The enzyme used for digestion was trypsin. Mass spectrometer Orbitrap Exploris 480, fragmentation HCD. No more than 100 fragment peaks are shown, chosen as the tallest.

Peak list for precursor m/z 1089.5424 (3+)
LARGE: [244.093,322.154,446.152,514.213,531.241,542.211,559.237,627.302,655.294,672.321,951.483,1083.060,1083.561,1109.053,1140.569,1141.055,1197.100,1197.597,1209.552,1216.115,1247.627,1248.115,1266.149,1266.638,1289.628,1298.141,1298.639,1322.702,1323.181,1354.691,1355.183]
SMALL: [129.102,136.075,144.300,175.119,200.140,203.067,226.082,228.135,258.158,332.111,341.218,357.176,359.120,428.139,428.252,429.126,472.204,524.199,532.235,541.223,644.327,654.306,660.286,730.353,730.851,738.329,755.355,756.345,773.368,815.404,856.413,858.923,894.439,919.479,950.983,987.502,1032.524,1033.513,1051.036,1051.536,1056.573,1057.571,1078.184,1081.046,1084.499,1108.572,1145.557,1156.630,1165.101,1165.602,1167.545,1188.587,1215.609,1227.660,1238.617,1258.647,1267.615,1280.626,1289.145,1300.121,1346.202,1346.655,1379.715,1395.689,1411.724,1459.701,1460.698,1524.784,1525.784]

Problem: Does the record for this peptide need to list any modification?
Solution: Yes, the peptide is modified: oxidation on M28.

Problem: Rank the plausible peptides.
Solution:
1. SDENLLTTLDTYLASGIHIGTQQKTEDM[Oxidation]R, probability 99%

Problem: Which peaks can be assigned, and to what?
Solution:
| m/z | ion |
|---|---|
| 136.08 | Imm-Y |
| 175.12 | y1 |
| 203.07 | b2 |
| 258.16 | y2-CH4SO |
| 322.15 | y2 |
| 332.11 | b3 |
| 341.22 | int(NLL) |
| 357.18 | int(ENL) |
| 359.12 | int(DEN) |
| 428.14 | b4-H2O |
| 429.13 | b4-NH3 |
| 446.15 | b4 |
| 472.20 | int(DENL) |
| 531.24 | a5 |
| 541.22 | b5-H2O |
| 542.21 | b5-NH3 |
| 559.24 | b5 |
| 644.33 | a6 |
| 654.31 | b6-H2O |
| 655.29 | b6-NH3 |
| 672.32 | b6 |
| 730.35 | y12 2+ |
| 730.85 | y12 2+ M+1 |
| 755.36 | b7-H2O |
| 756.35 | b7-NH3 |
| 773.37 | b7 |
| 815.40 | y14 2+ |
| 856.41 | b8-H2O |
| 858.92 | y15 2+ |
| 894.44 | y16 2+ |
| 950.98 | y17 2+ |
| 951.48 | y17 2+ M+1 |
| 987.50 | b9 |
| 1032.52 | y18 2+ |
| 1108.57 | b21 2+ |
| 1145.56 | y10-CH4SO |
| 1165.10 | y21-CH4SO 2+ |
| 1165.60 | y21-CH4SO 2+ M+1 |
| 1188.59 | y21-NH3 2+ |
| 1197.10 | y21 2+ |
| 1197.60 | y21 2+ M+1 |
| 1209.55 | y10 |
| 1238.62 | y22-H2O 2+ |
| 1247.63 | y22 2+ |
| 1258.65 | y11-CH4SO |
| 1266.15 | y23-CH4SO 2+ |
| 1289.15 | y23-H2O 2+ |
| 1289.63 | y23-NH3 2+ |
| 1298.14 | y23 2+ |
| 1354.69 | y24 2+ |
| 1459.70 | y12 |
| 1460.70 | y12 M+1 |

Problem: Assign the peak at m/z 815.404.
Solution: The peak at m/z 815.404 is the ion y14 2+, which here means the last 14 residues (GIHIGTQQKTEDMR), charge 2+.

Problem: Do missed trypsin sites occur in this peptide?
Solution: 1: after K24.

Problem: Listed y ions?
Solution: y1, y2, y10, y12, y14, y15, y16, y17, y18, y21, y22, y23 and y24.